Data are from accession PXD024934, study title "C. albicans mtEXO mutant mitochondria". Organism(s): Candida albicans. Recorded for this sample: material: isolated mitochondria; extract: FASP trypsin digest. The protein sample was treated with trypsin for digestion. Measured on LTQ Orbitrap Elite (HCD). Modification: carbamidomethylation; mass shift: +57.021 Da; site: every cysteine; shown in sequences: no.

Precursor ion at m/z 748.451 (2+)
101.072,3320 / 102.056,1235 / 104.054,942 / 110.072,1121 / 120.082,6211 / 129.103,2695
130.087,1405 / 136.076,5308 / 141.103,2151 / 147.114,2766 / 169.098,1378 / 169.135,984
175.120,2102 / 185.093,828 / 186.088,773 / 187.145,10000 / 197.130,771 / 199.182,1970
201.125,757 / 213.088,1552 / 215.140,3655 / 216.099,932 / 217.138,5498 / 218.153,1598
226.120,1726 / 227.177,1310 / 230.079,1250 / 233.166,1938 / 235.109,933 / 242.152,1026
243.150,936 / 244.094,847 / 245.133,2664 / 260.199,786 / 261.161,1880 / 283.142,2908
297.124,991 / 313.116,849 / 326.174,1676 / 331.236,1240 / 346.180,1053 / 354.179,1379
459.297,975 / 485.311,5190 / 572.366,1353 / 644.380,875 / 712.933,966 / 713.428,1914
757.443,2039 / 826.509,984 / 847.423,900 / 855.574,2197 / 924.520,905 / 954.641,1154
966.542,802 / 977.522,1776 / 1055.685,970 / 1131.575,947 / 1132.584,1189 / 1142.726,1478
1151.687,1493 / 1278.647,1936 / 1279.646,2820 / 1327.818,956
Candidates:
- APGQSTVGLLIQLAK, probability 99%
Mods: none; Molecular formula: C67H118N18O20; Calculated mass: 1494.8770 Da; Matched intensity: 28%; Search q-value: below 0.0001; Source protein: Mitochondrial thiamine pyrophosphate carrier 1 (MIR1, Q5AP79); Residues: 249-263
Interpreted peaks:
147.114  y1 +K
218.153  y2 +A
331.236  y3 +L
459.297  y4 +Q
855.574  y8
954.641  y9 +V
1055.685  y10 +T
1142.726  y11 +S
1327.818  y13 +GQ
712.933  y14(2+) +P
169.098  b2 +AP
226.120  b3 +G
354.179  b4 +Q
924.520  b10
129.103  y1-H2O
130.087  y1-NH3
201.125  y2-NH3
141.103  a2
283.142  internal PGQ
101.072  immonium Q
Probable second peptide in the scan: MITPDLLLDPQLK, charge 2, m/z 748.93; its peaks: b2 245.133, y2 260.199, b3 346.180, y4 485.311, y6 713.428, y7 826.509